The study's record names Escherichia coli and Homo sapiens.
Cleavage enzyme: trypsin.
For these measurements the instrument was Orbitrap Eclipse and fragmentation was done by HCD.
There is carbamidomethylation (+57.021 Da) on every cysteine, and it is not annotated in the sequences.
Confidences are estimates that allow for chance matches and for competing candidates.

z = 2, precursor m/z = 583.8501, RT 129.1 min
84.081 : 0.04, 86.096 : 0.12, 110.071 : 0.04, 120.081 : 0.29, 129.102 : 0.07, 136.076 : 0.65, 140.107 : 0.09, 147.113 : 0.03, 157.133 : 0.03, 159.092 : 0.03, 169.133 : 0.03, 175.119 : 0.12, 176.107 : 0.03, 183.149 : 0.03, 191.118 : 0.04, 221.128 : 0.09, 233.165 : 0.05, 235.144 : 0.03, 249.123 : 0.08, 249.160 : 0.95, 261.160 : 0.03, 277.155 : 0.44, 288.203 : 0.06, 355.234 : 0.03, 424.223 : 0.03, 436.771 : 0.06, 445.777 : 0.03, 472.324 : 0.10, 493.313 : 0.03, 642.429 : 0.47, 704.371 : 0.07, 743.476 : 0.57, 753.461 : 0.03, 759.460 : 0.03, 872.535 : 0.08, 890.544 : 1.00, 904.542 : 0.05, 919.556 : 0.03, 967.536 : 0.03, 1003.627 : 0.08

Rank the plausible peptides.
  YLFTGLK[Propionyl]LR (90%)

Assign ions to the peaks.
86.096 (Imm-L/I) | 120.081 (Imm-F) | 136.076 (Imm-Y) | 175.119 (y1) | 221.128 (int(FT-CO)) | 233.165 (int(LF-CO)) | 249.123 (int(FT)) | 249.160 (a2) | 261.160 (int(LF)) | 277.155 (b2) | 288.203 (y2) | 355.234 (int(GLK[Propionyl])) | 424.223 (b3) | 436.771 (y7-H2O^2) | 445.777 (y7^2) | 472.324 (y3) | 493.313 (y8-H2O^2) | 642.429 (y5) | 743.476 (y6) | 872.535 (y7-H2O) | 890.544 (y7) | 1003.627 (y8)

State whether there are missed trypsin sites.
Zero.

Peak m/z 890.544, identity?
The ion y7 accounts for m/z 890.544: the last 7 residues (FTGLKLR), charge 1+.

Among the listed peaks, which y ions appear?
y1, y2, y3, y5, y6, y7 and y8.